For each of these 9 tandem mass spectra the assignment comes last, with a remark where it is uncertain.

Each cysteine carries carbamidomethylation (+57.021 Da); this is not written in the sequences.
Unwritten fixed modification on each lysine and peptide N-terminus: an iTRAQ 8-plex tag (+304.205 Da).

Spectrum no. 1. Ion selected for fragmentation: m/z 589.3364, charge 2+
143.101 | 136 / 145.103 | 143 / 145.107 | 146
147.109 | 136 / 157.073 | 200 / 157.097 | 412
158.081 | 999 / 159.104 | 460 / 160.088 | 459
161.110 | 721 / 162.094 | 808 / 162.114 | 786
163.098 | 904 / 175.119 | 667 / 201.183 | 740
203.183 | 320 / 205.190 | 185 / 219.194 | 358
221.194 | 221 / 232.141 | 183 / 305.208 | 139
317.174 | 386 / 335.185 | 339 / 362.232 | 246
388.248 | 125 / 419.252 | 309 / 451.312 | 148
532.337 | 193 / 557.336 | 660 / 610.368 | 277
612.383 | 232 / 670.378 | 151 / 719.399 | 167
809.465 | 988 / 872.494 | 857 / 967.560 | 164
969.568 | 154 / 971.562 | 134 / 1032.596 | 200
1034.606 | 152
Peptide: GGM(+15.99)PAIVGR
Estimated confidence: 80%
Other possibilities: none in contention
Neutral mass: 1176.658 Da
Identified fragments:
175.119  y1
232.141  y2
362.232  b1
419.252  b2
557.336  precursor-CH4SO++
612.383  y6
670.378  b5-CH4SO

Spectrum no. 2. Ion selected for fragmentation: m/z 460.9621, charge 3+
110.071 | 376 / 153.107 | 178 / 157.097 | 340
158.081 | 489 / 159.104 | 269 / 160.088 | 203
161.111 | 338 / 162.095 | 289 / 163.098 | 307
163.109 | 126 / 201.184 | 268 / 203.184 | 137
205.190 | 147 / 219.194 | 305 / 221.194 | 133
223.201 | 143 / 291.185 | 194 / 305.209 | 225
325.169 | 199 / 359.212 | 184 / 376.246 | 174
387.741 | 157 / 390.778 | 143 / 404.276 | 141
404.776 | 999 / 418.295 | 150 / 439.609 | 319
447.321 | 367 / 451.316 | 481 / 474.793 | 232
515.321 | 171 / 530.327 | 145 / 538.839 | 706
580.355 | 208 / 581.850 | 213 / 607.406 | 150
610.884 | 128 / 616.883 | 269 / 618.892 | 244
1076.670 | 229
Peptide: ARIEGVK
Estimated confidence: 45%
Other possibilities: none in contention
Neutral mass: 1379.864 Da
Identified fragments:
376.246  b1
387.741  b4++
451.316  y1
515.321  b2-NH3
607.406  y3

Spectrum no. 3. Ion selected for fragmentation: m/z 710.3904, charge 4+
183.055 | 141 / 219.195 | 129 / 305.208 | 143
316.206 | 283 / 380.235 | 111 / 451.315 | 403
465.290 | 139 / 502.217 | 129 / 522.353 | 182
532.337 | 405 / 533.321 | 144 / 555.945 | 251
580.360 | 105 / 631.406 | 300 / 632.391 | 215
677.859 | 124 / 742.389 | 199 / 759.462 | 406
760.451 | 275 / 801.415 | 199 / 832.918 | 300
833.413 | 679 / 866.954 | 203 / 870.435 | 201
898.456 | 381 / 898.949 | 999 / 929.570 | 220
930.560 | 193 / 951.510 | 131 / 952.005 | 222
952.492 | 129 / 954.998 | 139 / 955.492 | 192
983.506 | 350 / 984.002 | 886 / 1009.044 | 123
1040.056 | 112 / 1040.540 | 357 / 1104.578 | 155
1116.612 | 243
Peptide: unidentified
Neutral mass: 2837.532 Da

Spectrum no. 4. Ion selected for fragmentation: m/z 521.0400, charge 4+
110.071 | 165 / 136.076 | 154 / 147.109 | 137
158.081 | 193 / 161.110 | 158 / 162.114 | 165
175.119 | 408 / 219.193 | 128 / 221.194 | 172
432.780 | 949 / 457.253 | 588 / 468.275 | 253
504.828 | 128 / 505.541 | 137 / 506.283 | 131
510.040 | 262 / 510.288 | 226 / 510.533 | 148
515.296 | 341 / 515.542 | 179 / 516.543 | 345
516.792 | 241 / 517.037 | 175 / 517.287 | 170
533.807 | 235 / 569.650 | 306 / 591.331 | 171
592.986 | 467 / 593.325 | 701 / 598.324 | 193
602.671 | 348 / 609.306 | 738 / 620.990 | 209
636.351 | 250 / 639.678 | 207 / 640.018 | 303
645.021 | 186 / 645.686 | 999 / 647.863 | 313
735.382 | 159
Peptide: YYRVESDGKVTR
Estimated confidence: 65%
Other possibilities: none in contention
Neutral mass: 2080.131 Da
Identified fragments:
136.076  Imm-Y
175.119  y1
432.780  y5++
468.275  b1
516.543  precursor-H2O++++
516.792  precursor-NH3++++
533.807  y7++
569.650  b9+++
598.324  y8++
602.671  b10+++
609.306  b7++
636.351  b11+++
647.863  y9++

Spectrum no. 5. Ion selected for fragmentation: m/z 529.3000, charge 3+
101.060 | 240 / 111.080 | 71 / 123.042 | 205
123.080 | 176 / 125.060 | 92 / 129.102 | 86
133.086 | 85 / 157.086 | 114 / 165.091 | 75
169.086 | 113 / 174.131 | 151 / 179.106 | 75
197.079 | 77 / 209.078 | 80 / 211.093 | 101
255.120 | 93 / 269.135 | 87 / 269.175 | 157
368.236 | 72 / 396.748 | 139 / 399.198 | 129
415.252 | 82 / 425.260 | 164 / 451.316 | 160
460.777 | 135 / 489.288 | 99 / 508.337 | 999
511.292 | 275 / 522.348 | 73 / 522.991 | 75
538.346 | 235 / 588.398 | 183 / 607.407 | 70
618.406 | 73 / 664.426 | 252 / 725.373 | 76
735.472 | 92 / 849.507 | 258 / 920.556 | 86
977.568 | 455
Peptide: SNSSGNAGVGK
Estimated confidence: 80%
Other possibilities: none in contention
Neutral mass: 1584.878 Da
Identified fragments:
368.236  y5++
425.260  y6++
451.316  y1
508.337  y2
607.407  y3
664.426  y4
735.472  y5
849.507  y6

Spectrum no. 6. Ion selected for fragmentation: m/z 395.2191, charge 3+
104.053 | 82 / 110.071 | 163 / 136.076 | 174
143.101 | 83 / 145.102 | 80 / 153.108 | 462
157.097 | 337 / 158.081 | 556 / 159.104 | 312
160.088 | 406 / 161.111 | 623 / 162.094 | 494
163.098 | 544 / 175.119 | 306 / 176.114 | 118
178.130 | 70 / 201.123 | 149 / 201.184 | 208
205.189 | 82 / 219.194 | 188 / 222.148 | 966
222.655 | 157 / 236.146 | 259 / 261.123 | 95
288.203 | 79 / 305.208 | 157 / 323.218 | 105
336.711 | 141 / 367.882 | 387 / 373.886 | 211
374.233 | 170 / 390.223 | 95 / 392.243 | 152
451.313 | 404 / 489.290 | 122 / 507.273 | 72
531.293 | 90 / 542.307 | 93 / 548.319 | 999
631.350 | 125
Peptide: SPM(+15.99)PYIR
Estimated confidence: 90%
Other possibilities: none in contention
Theoretical neutral mass: 1182.6374 Da
Neutral mass: 1182.635 Da
Identified fragments:
104.053  Imm-M
136.076  Imm-Y
175.119  y1
288.203  y2
373.886  precursor-CH4SO+++
392.243  b1
531.293  y4-NH3
548.319  y4

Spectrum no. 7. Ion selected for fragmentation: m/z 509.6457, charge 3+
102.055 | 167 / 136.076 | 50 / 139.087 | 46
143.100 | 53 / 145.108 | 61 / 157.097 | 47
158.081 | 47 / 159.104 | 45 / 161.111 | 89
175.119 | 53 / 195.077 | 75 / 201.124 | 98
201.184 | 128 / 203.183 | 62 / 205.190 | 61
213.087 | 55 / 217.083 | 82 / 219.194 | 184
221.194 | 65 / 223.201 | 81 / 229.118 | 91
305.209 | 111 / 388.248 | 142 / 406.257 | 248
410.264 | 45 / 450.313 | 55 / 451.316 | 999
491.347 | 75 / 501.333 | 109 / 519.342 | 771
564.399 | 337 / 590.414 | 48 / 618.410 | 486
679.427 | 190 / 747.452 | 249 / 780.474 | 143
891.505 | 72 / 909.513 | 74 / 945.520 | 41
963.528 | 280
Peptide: LLSETDLK
Estimated confidence: 35%
Other possibilities: LLSETLDK 25%
The peaks leave doubt about the order of one residue pair.
Neutral mass: 1525.915 Da
Identified fragments under the best match:
102.055  Imm-E
201.124  int. LS
217.083  int. SE
229.118  int. DL
305.209  whole tag
451.316  y1
564.399  y2
590.414  a3
618.410  b3
679.427  y3
747.452  b4
780.474  y4
891.505  y5-H2O
909.513  y5
945.520  b6-H2O
963.528  b6

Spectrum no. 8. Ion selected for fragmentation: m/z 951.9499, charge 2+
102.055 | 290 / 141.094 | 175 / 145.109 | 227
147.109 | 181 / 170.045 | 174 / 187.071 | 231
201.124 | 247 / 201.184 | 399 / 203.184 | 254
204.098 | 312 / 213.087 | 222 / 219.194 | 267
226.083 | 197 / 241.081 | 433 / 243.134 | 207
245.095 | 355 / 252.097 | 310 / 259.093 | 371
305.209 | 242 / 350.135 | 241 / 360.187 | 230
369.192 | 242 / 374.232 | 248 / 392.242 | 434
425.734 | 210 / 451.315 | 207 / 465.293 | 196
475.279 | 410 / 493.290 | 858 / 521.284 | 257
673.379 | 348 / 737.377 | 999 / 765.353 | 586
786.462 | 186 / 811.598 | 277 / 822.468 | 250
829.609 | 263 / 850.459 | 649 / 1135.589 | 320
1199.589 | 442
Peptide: STPM(+15.99)IFSDLEEENA
Estimated confidence: 90%
Other possibilities: none in contention
Theoretical neutral mass: 1901.8871 Da
Neutral mass: 1901.885 Da
Identified fragments:
102.055  Imm-E
187.071  y2-NH3
204.098  y2
305.209  whole tag
350.135  int. FSD
392.242  b1
465.293  a2
475.279  b2-H2O
493.290  b2
673.379  b4-CH4SO
737.377  b4
786.462  b5-CH4SO
822.468  a5
850.459  b5
1135.589  b8-CH4SO
1199.589  b8

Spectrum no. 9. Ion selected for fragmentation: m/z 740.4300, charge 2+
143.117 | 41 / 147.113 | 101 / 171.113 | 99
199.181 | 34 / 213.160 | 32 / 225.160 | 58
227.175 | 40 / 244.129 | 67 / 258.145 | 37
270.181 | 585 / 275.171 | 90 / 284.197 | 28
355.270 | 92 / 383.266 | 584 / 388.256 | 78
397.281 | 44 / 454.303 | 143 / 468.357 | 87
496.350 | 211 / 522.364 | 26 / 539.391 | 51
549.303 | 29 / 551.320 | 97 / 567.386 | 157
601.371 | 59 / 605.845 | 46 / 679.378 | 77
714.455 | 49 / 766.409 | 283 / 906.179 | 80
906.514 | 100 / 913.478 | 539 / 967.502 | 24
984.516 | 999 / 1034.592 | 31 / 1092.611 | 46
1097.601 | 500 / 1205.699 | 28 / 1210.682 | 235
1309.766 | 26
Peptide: YPNSLIAIER
Estimated confidence: 35%
Other possibilities: none in contention
Neutral mass: 1478.845 Da
Identified fragments:
601.371  y5
679.378  b3
714.455  y6
766.409  b4

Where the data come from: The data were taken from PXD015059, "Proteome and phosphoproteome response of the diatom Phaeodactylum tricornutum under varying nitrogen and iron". The specimen is from Phaeodactylum tricornutum. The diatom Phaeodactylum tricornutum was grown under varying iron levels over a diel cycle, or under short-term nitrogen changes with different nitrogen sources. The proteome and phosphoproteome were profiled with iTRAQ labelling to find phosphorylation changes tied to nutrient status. Peptides were produced with trypsin as the protease. The mass spectrometer was LTQ Orbitrap Velos.